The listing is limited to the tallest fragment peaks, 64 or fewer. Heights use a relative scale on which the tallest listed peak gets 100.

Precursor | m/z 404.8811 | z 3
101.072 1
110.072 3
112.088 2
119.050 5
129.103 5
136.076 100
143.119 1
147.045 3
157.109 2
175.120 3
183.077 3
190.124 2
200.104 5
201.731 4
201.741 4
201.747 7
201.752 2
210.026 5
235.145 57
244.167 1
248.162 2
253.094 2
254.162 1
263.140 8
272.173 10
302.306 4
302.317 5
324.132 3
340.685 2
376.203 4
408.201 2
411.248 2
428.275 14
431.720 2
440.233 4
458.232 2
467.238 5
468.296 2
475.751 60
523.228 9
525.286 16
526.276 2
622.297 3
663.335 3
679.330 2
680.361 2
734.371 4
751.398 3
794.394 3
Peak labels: 175.12 y1+, 272.17 y2+, 428.28 y3+, 680.36 y5+, 340.69 y5++, 751.40 y6+, 376.20 y6++, 440.23 y7++, 475.75 y8++, 525.29 y9++, 263.14 b2+, 157.11 y1-H2O+, 254.16 y2-H2O+, 411.25 y3-NH3+, 526.28 y4-NH3+, 663.34 y5-NH3+, 734.37 y6-NH3+, 431.72 y7-NH3++, 467.24 y8-NH3++, 235.15 a2+, 200.10 internal-AQ, 253.09 internal-HD, 324.13 internal-AHD, 408.20 internal-AQAH, 101.07 imm Q, 110.07 imm H, 112.09 imm R-NH3, 136.08 imm Y
Match: YVAQAHDRPR [secure]
Mods: none
Explained intensity: 81%
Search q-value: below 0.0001
From protein: Heat shock protein 75 kDa, mitochondrial (TRAP1, Q2TBI4)
Location: 316-325
Stretches of unproven order: H6-D7

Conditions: Sample species: Bos taurus. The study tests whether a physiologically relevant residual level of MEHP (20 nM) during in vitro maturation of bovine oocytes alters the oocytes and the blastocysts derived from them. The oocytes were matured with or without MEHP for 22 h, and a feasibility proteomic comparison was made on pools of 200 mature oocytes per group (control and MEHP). The peptides result from digestion with trypsin. The instrument used was Q Exactive.